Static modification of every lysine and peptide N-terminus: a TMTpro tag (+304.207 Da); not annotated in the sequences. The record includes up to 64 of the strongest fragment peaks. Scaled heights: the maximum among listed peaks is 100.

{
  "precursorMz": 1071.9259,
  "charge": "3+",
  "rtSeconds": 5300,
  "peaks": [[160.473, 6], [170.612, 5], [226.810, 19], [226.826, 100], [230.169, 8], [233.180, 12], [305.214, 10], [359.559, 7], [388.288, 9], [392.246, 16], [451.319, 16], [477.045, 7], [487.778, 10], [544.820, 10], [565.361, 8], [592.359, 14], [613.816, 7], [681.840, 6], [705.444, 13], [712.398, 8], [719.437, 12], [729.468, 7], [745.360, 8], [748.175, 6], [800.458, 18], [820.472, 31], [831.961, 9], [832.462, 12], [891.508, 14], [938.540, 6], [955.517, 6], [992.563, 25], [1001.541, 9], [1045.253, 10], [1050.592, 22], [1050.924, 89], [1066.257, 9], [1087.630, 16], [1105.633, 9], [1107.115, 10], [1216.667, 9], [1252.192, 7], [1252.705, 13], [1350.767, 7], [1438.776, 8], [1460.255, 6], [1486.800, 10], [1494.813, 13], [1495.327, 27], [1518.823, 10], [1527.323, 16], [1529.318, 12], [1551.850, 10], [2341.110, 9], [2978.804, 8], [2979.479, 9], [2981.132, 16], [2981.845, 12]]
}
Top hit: SSILDATIFLADKNDFAAM(ox)NK
Confidence in the match: 99%
Could also be: none close
Explained intensity: 35%
Neutral mass: 3212.756 Da
Stretches of unproven order: S2-I3, L10-D12, K13-D15, F16-A18
Peaks accounted for: 451.319 is y1, 565.361 is y2, 712.398 is y3, 1001.541 is y6, 831.961 is y9++, 392.246 is b1, 592.359 is b3, 705.444 is b4, 820.472 is b5, 891.508 is b6, 992.563 is b7, 1105.633 is b8, 1252.705 is b9, 1551.850 is b12, 1107.115 is b15++, 719.437 is y4-CH4SO, 1087.630 is b8-H2O, 1050.592 is parent-CH4SO+++, 1066.257 is parent-NH3+++, 305.214 is intact tag, 832.462 is y9++ isotope

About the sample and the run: Proteins were cut into peptides with trypsin. Mass spectrometer used: Orbitrap Fusion Lumos.